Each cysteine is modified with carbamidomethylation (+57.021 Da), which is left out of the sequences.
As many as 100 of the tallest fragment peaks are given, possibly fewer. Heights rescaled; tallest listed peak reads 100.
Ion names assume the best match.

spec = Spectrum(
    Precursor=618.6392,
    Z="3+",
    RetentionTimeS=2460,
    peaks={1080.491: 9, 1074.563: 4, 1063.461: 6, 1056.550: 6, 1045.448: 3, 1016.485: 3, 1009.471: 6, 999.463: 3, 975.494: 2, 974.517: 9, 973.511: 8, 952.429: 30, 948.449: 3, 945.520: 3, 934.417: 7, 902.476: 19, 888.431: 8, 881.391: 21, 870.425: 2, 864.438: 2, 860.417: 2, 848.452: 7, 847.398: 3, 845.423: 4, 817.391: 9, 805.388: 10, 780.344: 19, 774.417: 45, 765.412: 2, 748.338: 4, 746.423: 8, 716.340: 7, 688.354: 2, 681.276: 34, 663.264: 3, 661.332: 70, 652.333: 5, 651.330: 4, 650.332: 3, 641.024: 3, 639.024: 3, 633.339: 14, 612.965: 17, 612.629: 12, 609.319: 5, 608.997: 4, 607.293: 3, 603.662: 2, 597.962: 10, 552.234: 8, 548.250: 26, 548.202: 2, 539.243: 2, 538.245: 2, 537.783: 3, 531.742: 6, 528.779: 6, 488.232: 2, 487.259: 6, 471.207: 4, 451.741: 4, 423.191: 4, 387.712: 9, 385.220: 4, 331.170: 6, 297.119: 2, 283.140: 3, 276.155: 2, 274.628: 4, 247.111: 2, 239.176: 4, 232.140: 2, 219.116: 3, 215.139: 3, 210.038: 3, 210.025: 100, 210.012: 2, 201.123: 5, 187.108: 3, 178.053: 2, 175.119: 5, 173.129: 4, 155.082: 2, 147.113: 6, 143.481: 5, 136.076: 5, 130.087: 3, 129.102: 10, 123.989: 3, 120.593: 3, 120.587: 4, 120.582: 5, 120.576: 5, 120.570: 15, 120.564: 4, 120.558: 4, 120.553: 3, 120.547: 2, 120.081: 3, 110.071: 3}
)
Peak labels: y1 +K = 147.113, y2 +E = 276.155, y3 +M[Oxidation] = 423.191, y4 +E = 552.234, y5 +E = 681.276, y6 +V = 780.344, y7 +T = 881.391, y8 +A = 952.429, y9 +Q = 1080.491, b3 +REV = 385.220, b4 +M[Dioxidation] = 548.250, b4²⁺ = 274.628, b5 +L = 661.332, b5²⁺ = 331.170, b6 +L = 774.417, b6²⁺ = 387.712, b7 +Q = 902.476, b7²⁺ = 451.741, b8 +A = 973.511, b8²⁺ = 487.259, b9 +T = 1074.563, b9²⁺ = 537.783, y1-H2O = 129.102, y1-NH3 = 130.087, y4-CH4SO = 488.232, y5-H2O = 663.264, y7-CH4SO = 817.391, y8-CH4SO = 888.431, y8-H2O = 934.417, y9-CH4SO = 1016.485, y9-NH3 = 1063.461, y9-H2O²⁺ = 531.742, b9-H2O = 1056.550, b9-H2O²⁺ = 528.779, a5 = 633.339, a6 = 746.423, a8 = 945.520, precursor-H2O³⁺ = 612.629, precursor-NH3³⁺ = 612.965, int TV-CO = 173.129, int TV = 201.123, b8+i = 974.517
Likeliest peptide: REVM[Dioxidation]LLQATVEEM[Oxidation]EK
Reliability: fairly confident, 90%
Elemental formula: C76H132N20O29S2; Mass error: +2.5 ppm; Bond coverage: 12 of 14; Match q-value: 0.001; Species: Caenorhabditis elegans; Observed mass: 1852.896 Da; Residues whose order the peaks leave open: R1-V3

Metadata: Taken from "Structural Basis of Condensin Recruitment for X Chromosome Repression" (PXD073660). Organism of origin: Caenorhabditis elegans. Experimental condition: treatment: BS3 cross-linking; dose: 0.5 mM BS3; extract: in-gel trypsin digest of cross-linked bands. Cleavage enzyme: trypsin. Spectra were acquired on Orbitrap Ascend.